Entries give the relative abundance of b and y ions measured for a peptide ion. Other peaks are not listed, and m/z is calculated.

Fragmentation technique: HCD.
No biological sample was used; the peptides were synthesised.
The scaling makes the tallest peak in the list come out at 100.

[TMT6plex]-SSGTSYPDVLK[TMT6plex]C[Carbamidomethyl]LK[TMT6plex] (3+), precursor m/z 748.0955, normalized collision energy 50
317.202 72 b1
376.276 65 y1
404.234 47 b2
461.256 50 b3
489.360 30 y2
503.828 3 y4^2
562.303 94 b4
609.904 2 y6^2
649.335 100 b5
812.399 40 b6
909.452 2 b7
1006.648 5 y4
1024.479 66 b8
1119.732 3 y5
1123.547 9 b9
1236.631 2 b10

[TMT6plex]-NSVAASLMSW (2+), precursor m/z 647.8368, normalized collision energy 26
205.097 44 y1
292.129 78 y2
423.170 8 y3
601.351 9 b4
672.388 24 b5
759.420 51 b6
872.504 90 b7
1003.544 100 b8
1090.576 40 b9

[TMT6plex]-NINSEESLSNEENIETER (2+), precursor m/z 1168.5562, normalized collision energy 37
175.119 45 y1
304.162 7 y2
344.213 100 b1
405.209 24 y3
457.297 30 b2
534.252 10 y4
571.340 28 b3
647.336 8 y5
658.372 18 b4
761.379 32 y6
787.415 27 b5
890.421 14 y7
916.457 27 b6
1003.489 25 b7
1116.573 16 b8
1133.507 5 y9
1220.539 12 y10
1420.655 9 y12
1678.740 6 y14

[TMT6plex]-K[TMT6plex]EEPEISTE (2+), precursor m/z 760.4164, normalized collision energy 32
148.060 6 y1
249.108 12 y2
336.140 3 y3
471.787 7 b4^2
536.308 100 b5^2
587.428 4 b1
592.850 43 b6^2
636.366 30 b7^2
675.320 3 y6
686.890 8 b8^2
716.471 4 b2
845.513 9 b3
1071.609 8 b5
1184.693 4 b6
1271.725 1 b7

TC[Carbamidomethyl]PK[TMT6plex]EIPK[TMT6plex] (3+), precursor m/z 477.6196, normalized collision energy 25
237.168 4 y2^2
262.086 24 b2
358.702 2 b4^2
376.276 6 y1
423.223 15 b5^2
473.328 100 y2
479.765 15 b6^2
536.860 1 y5^2
585.387 62 y6^2
715.455 2 y4
845.439 1 b5
958.523 1 b6

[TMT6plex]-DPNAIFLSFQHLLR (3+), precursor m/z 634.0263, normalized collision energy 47
175.119 26 y1
269.677 3 y4^2
288.203 12 y2
345.197 72 b1
401.287 11 y3
442.250 18 b2
538.346 14 y4
556.293 90 b3
627.330 100 b4
666.405 7 y5
740.414 26 b5
813.473 7 y6
887.482 5 b6
900.505 15 y7
1013.589 6 y8
1160.657 5 y9

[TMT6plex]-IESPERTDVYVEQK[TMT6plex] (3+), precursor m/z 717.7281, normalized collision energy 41
343.254 41 b1
376.276 54 y1
471.266 9 b6^2
472.297 63 b2
504.334 51 y2
521.790 4 b7^2
559.329 81 b3
579.304 100 b8^2
628.838 13 b9^2
633.377 56 y3
683.880 7 y9^2
710.370 16 b10^2
732.445 33 y4
759.904 7 b11^2
785.424 37 b5
796.928 4 y11^2
824.425 12 b12^2
840.444 12 y12^2
888.454 4 b13^2
895.509 27 y5
904.965 7 y13^2
941.525 2 b6
994.577 18 y6
1109.604 7 y7
1157.600 15 b8
1210.652 9 y8
1256.668 3 b9
1419.732 5 b10
1518.800 2 b11
1647.843 3 b12

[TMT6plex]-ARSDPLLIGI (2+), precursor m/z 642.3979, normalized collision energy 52
132.102 28 y1
189.123 22 y2
301.207 39 b1
378.714 72 b5^2
415.292 33 y4
435.256 17 b6^2
457.308 22 b2
544.340 17 b3
659.367 100 b4
756.420 6 b5
869.504 11 b6

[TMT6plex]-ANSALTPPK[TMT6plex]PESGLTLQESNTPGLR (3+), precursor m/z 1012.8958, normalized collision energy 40
175.119 27 y1
288.203 2 y2
301.207 28 b1
415.250 26 b2
442.277 34 y4
502.282 54 b3
543.325 9 y5
573.319 100 b4
657.368 7 y6
669.911 13 b9^2
686.403 70 b5
744.400 26 y7
782.959 2 b11^2
787.451 50 b6
826.475 3 b12^2
854.985 3 b13^2
873.442 9 y8
884.504 3 b7
911.527 2 b14^2
962.051 4 b15^2
1001.501 6 y9
1028.565 2 y17^2
1077.092 5 y18^2
1114.585 7 y10
1125.618 12 y19^2
1215.633 8 y11
1328.717 3 y12
1385.738 10 y13
1472.770 15 y14
1601.813 2 y15
1698.866 38 y16

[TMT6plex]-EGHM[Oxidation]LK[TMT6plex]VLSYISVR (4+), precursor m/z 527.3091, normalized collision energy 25
175.119 8 y1
237.655 2 y4^2
277.150 20 b3^2
319.187 1 y5^2
350.668 35 b4^2
359.213 4 b1
361.219 12 y3
390.895 56 b6^3
407.210 12 b5^2
416.234 3 b2
419.245 1 y7^2
423.918 100 b7^3
461.613 73 b8^3
474.303 14 y4
490.623 23 b9^3
518.648 6 y11^3
544.978 5 b10^3
553.293 18 b3
582.672 3 b11^3
583.341 7 y13^3
585.839 3 b6^2
635.373 4 b7^2
637.367 20 y5
647.408 24 y9^2
691.915 3 b8^2
703.950 32 y10^2
724.399 77 y6
735.431 3 b9^2
777.468 16 y11^2
816.963 3 b10^2
837.483 35 y7
936.551 17 y8

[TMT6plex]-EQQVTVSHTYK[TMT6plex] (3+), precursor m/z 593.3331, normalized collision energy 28
359.213 7 b1
376.276 37 y1
389.226 42 y4^2
432.742 42 y5^2
482.277 9 y6^2
487.271 9 b2
532.801 6 y7^2
539.339 92 y2
569.806 32 b8^2
615.330 25 b3
620.330 48 b9^2
640.387 100 y3
714.398 23 b4
777.446 36 y4
815.446 33 b5
864.478 29 y5
914.514 25 b6
1001.547 36 b7